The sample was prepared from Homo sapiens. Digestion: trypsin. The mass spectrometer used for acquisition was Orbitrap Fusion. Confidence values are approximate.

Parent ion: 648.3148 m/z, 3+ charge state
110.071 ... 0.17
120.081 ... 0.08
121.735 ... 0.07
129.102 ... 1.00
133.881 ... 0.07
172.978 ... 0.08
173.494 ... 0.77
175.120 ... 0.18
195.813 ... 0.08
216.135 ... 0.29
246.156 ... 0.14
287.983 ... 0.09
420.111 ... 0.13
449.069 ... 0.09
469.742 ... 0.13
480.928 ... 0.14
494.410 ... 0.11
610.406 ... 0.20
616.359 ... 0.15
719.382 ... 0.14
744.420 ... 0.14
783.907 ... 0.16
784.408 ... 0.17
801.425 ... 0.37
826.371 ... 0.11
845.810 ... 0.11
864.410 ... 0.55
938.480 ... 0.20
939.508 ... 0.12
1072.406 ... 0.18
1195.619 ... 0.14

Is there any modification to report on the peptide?
Yes, namely carboxymethylation on C3.

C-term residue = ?
Residue: arginine (R).

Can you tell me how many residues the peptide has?
17 amino acid residues.

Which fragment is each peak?
immonium H 110.071, y_1 175.120, b_2 216.135, y_2 246.156, int(C(cm)EE) 420.111, y_8^2 469.742, y_13^2 719.382, y_14^2 783.907, y_7-NH3 784.408, y_7 801.425, y_15^2 864.410, y_8 938.480, y_11 1195.619

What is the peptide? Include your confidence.
SKC(cm)EELSGLHGQLQEAR
Estimated confidence: 0.99
Could also be: none

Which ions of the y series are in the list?
y1, y2, y7, y8, y11, y13, y14 and y15.

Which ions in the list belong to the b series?
b2.

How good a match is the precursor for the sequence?
The theoretical value, m/z 648.3144, yields a relative error of +0.6 ppm.

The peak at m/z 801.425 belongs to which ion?
m/z 801.425 is due to y_7, that is, the last 7 residues (GQLQEAR), charge 1+.